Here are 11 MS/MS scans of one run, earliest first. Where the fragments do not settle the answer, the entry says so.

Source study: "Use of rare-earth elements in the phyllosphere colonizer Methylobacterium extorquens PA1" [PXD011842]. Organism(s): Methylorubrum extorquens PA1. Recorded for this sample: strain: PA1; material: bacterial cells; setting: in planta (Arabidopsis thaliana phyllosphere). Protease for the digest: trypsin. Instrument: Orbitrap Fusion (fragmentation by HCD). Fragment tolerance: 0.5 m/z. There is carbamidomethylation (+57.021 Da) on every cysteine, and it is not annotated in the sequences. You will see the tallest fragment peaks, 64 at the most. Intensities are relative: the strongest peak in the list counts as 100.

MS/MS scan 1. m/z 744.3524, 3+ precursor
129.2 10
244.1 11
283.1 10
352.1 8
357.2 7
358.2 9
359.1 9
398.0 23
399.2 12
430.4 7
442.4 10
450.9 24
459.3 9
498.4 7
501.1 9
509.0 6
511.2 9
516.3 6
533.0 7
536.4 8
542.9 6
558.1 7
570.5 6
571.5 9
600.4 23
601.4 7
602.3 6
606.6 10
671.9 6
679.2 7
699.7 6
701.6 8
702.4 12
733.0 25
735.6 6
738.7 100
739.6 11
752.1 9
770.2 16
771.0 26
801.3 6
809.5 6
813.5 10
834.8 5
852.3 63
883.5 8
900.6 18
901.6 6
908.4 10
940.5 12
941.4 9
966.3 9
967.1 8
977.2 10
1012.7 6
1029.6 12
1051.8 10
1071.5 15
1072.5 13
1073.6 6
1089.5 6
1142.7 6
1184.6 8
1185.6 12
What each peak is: 738.7: p-H2O^3+ | 852.3: y14^2+ | 450.9: y8^2+ | 600.4: y5 | 900.6: y8 | 1071.5: b9-H2O | 1072.5: b9-H2O iso1 | 940.5: b8-H2O | 1029.6: y9 | 702.4: y12^2+ | 1185.6: b10-NH3 | 244.1: y2 or y4^2+ | 283.1: b3-H2O | 129.2: y1-H2O | 908.4: y15^2+ | 813.5: y7 | 1051.8: y18^2+ | 511.2: b5-H2O | 966.3: y16^2+ | 358.2: y3 | 941.4: b8-H2O iso1 | 883.5: y8-NH3 | 1184.6: b10-H2O | 536.4: b9-H2O^2+ | 601.4: y5 iso1 | 901.6: y8 iso1 | 1089.5: b9 | 1142.7: y10
Match: EGNDLYHEMIESNVNKNPK (confidence 0.99)
Calculated monoisotopic mass: 2230.0324 Da
From protein: ATP synthase subunit beta (atpD, A0A1S1P256)
Location: 196-214
Measured neutral mass: 2230.035 Da

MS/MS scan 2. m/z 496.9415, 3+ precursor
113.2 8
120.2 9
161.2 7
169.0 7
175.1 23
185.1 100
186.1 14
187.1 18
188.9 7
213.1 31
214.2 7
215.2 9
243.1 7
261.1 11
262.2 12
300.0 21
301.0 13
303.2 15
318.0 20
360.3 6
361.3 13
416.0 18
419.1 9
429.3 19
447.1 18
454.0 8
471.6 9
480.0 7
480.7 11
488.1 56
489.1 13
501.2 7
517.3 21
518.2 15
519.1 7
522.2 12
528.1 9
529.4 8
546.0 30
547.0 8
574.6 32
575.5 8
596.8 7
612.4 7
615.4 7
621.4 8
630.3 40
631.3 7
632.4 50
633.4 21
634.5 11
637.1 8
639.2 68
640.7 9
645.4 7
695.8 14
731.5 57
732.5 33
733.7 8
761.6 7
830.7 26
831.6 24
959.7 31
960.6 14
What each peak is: 185.1: a2 | 639.2: y11^2+ | 731.5: y6 | 632.4: y5 | 732.5: y6 iso1 | 574.6: y10^2+ | 213.1: b2 | 959.7: y8 | 546.0: y9^2+ | 830.7: y7 | 175.1: y1 | 517.3: y4 | 633.4: y5 iso1 | 429.3: b8^2+ | 416.0: y7^2+ or y3 | 303.2: y2 | 695.8: y12^2+ | 960.6: y8 iso1 | 480.7: y8^2+ | 615.4: y5-NH3
Match: VIEGMEVVDTIKR (confidence 0.99)
Calculated monoisotopic mass: 1487.8018 Da
From protein: Peptidyl-prolyl cis-trans isomerase (ppiB, A0A1S1P3R2)
Location: 123-135
Measured neutral mass: 1487.803 Da

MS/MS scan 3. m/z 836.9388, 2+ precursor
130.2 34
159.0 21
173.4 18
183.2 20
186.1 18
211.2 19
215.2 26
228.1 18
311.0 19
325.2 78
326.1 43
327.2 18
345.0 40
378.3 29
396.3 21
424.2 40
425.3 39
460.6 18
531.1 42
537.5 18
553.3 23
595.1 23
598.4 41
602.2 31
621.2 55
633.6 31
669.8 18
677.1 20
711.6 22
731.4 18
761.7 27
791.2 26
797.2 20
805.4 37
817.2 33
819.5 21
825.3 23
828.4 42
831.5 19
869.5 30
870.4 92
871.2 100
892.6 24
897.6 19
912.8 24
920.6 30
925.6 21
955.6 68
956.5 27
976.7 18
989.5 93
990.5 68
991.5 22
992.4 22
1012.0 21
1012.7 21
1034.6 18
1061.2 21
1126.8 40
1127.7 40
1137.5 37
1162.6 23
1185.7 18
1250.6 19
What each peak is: 989.5: y9 | 325.2: b3 | 990.5: y9 iso1 | 621.2: y5 | 424.2: b4 | 892.6: y8 | 396.3: a4 | 183.2: a2 | 211.2: b2 | 1250.6: b12 | 537.5: b5 | 1034.6: b10-H2O
Match: PINVLM[Oxidation]PALSPTM[Oxidation]EK (confidence 0.99)
Calculated monoisotopic mass: 1671.8576 Da
Measured neutral mass: 1671.863 Da

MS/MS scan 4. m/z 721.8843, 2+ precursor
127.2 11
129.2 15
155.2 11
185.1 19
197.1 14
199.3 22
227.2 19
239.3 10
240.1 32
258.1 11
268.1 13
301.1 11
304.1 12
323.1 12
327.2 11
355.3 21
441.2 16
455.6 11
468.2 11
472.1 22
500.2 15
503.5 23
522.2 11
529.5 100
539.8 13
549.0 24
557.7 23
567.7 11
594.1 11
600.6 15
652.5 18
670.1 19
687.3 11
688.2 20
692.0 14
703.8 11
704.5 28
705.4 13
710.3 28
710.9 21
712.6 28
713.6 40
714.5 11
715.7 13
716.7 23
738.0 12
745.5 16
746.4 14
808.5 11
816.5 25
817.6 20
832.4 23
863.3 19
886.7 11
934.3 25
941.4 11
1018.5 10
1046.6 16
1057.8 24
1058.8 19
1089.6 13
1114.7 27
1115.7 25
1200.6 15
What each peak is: 529.5: y11^2+ | 240.1: b3-H2O | 1114.7: y12 | 816.5: y8 | 1115.7: y12 iso1 | 1057.8: y11 | 503.5: y5 | 1058.8: y11 iso1 | 745.5: y7 | 127.2: b2-H2O | 258.1: b3
Match: GSLAGPGSALESIAGR (confidence 0.90)
Calculated monoisotopic mass: 1441.7525 Da
Measured neutral mass: 1441.754 Da

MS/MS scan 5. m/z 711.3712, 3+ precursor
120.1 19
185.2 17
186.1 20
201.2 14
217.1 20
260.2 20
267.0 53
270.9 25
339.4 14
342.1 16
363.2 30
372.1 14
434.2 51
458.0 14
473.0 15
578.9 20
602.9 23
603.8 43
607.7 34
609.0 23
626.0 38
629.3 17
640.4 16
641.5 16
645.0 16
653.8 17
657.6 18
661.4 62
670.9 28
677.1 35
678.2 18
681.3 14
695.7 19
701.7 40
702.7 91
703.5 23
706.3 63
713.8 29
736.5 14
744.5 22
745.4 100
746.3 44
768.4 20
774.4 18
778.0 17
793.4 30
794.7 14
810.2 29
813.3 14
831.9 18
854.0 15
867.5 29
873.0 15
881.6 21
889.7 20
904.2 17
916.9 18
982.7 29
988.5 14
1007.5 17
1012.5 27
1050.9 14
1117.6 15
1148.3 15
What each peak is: 603.8: y11^2+ | 810.2: y15^2+ | 670.9: b13-H2O^2+ | 744.5: y14^2+ or b14^2+ | 260.2: a3 | 695.7: y13^2+ | 774.4: y7 | 201.2: y2-NH3 or b4^2+ | 813.3: b8
Match: ATDILMPALSPTM[Oxidation]EEGKLAK (confidence 0.80); ATDILM[Oxidation]PALSPTMEEGKLAK (confidence 0.05)
The doubt is over which residue is modified.
Measured neutral mass: 2131.092 Da

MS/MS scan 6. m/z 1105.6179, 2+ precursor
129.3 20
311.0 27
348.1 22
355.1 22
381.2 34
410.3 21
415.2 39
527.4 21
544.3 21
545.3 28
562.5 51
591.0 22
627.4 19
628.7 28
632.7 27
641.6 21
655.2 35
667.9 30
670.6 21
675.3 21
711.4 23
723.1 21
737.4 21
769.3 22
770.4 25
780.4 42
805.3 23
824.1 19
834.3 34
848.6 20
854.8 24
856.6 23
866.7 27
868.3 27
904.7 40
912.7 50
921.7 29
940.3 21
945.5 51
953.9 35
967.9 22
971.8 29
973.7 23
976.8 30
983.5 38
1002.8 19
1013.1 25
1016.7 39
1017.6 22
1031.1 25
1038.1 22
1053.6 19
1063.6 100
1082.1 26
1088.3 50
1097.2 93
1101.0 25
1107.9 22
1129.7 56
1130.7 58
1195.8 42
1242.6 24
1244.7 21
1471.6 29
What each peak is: 1063.6: b10-H2O | 1129.7: y12 | 945.5: y10 | 1016.7: y11 | 1242.6: y13 | 854.8: b17^2+ | 1017.6: y11 iso1 | 670.6: b6 | 675.3: y7 | 1053.6: a10
Match: VKQLSNAVQIIAGNVATAEGAR (confidence 0.90)
Calculated monoisotopic mass: 2209.2179 Da
From protein: Inosine-5'-monophosphate dehydrogenase (guaB, A0A1S1P243)
Location: 272-293
Measured neutral mass: 2209.221 Da

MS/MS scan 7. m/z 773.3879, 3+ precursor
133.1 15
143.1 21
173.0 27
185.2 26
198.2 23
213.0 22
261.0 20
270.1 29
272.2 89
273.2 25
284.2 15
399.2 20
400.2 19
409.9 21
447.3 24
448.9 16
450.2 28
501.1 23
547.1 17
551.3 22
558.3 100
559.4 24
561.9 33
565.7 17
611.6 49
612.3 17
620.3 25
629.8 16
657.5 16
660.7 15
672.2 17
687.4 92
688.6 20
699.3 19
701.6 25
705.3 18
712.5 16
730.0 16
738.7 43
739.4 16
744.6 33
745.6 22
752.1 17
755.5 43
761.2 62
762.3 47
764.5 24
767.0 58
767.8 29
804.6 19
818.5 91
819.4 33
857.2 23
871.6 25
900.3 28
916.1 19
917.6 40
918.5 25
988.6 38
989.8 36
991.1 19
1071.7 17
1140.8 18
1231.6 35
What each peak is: 558.3: y5 | 687.4: y6 | 818.5: y7 | 272.2: y2 | 611.6: b6 | 917.6: y8 | 988.6: y9 | 1231.6: b12 | 819.4: y7 iso1 | 270.1: b3 | 185.2: a2 | 701.6: b14^2+ | 918.5: y8 iso1 | 559.4: y5 iso1 | 409.9: y7^2+ | 688.6: y6 iso1 | 400.2: y3 | 1071.7: b11
Match: VIGIDLGTTNSCVAVMEGTQPR (confidence 0.99)
Calculated monoisotopic mass: 2317.1406 Da
From protein: Chaperone protein DnaK (dnaK, A9W6R7)
Location: 4-25
Measured neutral mass: 2317.142 Da

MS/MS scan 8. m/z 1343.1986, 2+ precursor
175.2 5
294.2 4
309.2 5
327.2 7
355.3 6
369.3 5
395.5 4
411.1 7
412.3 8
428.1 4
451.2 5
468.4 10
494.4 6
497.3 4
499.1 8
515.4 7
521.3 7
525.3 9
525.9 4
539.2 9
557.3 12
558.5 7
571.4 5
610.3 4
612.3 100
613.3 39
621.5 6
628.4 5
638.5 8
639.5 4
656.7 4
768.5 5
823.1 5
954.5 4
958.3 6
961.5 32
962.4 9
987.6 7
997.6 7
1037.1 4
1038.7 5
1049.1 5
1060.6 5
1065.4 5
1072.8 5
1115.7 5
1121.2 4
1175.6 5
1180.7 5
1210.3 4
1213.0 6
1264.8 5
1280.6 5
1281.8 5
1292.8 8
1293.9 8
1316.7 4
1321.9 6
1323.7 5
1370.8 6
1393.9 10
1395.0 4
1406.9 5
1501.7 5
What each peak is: 1393.9: b15 | 1292.8: y14 | 1293.9: y14 iso1 | 997.6: y11 | 768.5: b8 | 175.2: y2 | 1281.8: b14 iso1 | 1280.6: b14 | 1395.0: b15 iso1 | 954.5: b10
Match: LGATRPGDADGLGVIPTPEQGVPPAGSGV (confidence 0.90)
Calculated monoisotopic mass: 2684.3770 Da
From protein: Uncharacterized protein (BK022_13715, A0A1S1P6H4)
Location: 67-95
Measured neutral mass: 2684.383 Da

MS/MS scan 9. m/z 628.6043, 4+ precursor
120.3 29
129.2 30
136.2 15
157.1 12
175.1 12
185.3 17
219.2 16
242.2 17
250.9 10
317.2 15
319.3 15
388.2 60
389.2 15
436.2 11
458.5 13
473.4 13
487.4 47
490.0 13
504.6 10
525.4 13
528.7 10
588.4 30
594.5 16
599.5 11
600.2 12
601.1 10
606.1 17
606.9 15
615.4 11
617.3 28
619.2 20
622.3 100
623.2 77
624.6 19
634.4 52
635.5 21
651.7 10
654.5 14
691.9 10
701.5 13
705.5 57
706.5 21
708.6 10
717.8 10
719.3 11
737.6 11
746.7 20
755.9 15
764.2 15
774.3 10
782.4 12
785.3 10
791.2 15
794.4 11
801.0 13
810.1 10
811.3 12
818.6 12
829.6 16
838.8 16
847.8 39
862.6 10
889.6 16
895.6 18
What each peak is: 388.2: y4 | 705.5: y7 | 634.4: y6 | 487.4: y5 | 847.8: b18^2+ | 120.3: imm F | 706.5: y7 iso1 | 635.5: y6 iso1 | 895.6: b9 | 242.2: b2 | 889.6: y9 | 389.2: y4 iso1 | 317.2: y3 | 175.1: y1 | 818.6: y8
Match: LKPGGTLVEPTSGNTGIALAFVAAAR (confidence 0.90)
Calculated monoisotopic mass: 2510.3857 Da
Measured neutral mass: 2510.388 Da

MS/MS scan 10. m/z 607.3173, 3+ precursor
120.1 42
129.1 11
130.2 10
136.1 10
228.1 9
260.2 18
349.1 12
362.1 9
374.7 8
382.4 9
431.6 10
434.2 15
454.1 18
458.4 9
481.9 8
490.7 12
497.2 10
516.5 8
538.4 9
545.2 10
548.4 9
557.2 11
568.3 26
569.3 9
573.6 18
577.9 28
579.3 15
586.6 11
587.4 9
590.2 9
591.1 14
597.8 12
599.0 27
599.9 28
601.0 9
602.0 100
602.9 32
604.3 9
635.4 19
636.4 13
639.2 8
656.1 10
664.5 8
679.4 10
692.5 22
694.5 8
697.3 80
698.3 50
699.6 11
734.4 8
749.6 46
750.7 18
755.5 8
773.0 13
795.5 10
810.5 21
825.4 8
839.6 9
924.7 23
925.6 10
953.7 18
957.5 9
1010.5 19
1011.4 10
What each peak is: 697.3: b7 | 749.6: y7 | 120.1: imm F | 568.3: b6 | 924.7: b10 | 692.5: y6 | 810.5: b8 | 635.4: y5 | 1010.5: y10 | 750.7: y7 iso1 | 953.7: y9 | 260.2: y2 | 434.2: b9^2+ | 129.1: a1 or y1-H2O | 925.6: b10 iso1 | 1011.4: y10 iso1 | 679.4: b7-H2O | 569.3: b6 iso1 | 382.4: b4 | 755.5: y15^2+
Match: RPGADAEIGGFGGLFDLK (confidence 0.99)
Calculated monoisotopic mass: 1818.9264 Da
From protein: Phosphoribosylformylglycinamidine cyclo-ligase (purM, A0AAX3WL74)
Location: 37-54
Measured neutral mass: 1818.930 Da

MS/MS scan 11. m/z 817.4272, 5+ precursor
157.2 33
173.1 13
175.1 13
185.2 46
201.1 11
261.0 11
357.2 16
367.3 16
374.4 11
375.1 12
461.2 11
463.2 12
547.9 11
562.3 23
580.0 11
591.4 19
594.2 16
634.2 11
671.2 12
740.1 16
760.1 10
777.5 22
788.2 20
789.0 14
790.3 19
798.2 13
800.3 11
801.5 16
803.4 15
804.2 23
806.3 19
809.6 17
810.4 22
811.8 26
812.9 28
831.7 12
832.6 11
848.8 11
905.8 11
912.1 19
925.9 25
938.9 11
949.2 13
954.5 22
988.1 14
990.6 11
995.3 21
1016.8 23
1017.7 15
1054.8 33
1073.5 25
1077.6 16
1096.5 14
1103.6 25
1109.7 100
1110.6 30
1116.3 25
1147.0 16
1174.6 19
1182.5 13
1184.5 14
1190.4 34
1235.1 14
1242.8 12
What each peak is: 1109.7: y30^3+ | 185.2: b2 | 1190.4: y32^3+ | 157.2: a2 or y1-H2O | 1054.8: y9 | 1016.8: y19^2+ | 954.5: b9 | 788.2: y14^2+ | 367.3: b4-H2O | 988.1: y18^2+ | 175.1: y1 | 375.1: y3 | 1242.8: y23^2+
Match: LASLMELPVFHIFTHDSIGVGEDGPTHQPVEQILSLR (confidence 0.99)
Calculated monoisotopic mass: 4082.0935 Da
From protein: Transketolase (Mchl_4964, B7KTA9)
Location: 469-505
Measured neutral mass: 4082.100 Da